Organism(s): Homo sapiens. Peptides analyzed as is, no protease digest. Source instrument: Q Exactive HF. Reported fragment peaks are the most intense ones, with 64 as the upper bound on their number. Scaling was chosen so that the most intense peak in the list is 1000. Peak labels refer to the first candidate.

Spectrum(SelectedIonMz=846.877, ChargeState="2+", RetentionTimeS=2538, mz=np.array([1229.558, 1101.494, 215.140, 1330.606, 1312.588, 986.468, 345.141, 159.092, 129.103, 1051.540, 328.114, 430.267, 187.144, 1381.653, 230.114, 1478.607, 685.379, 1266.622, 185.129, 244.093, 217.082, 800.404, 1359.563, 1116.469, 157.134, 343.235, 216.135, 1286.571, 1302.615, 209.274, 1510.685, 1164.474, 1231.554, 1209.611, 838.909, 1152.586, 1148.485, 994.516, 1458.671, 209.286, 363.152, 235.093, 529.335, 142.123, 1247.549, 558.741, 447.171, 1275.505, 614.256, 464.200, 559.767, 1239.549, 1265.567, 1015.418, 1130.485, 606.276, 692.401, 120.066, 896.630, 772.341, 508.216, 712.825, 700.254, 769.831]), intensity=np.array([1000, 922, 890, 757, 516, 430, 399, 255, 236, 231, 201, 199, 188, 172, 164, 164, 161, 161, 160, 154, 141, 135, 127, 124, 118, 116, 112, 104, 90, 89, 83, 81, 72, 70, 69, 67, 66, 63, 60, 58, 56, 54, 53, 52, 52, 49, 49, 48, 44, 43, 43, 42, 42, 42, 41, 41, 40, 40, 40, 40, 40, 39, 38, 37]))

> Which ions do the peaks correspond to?
120.066 → y1
235.093 → y2
363.152 → y3
464.200 → y4
1164.474 → y10
1478.607 → y12
215.140 → b2
685.379 → b5
800.404 → b6
986.468 → b8
1101.494 → b9
1229.558 → b10
1330.606 → b11
1458.671 → b12
217.082 → y2-H2O
345.141 → y3-H2O
447.171 → y4-NH3
1275.505 → y11-NH3
606.276 → b10-H2O^2+
1312.588 → b11-H2O
187.144 → a2
1302.615 → a11
230.114 → internal-QT
244.093 → internal-DQ
159.092 → immonium W

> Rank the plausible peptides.
LTWQRDGEDQTQDT
Probability correct: 0.99

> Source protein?
HLA class I histocompatibility antigen, A alpha chain (HLA-A, P04439), residues 239 to 252 (other genes whose proteins hold it: 3).

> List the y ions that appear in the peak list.
y1, y2, y3, y4, y10 and y12.

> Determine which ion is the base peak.
m/z: 1229.558 | Ion: b10 | Description: the first 10 residues (LTWQRDGEDQ), charge 1+

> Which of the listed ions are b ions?
b2, b5, b6, b8, b9, b10, b11 and b12.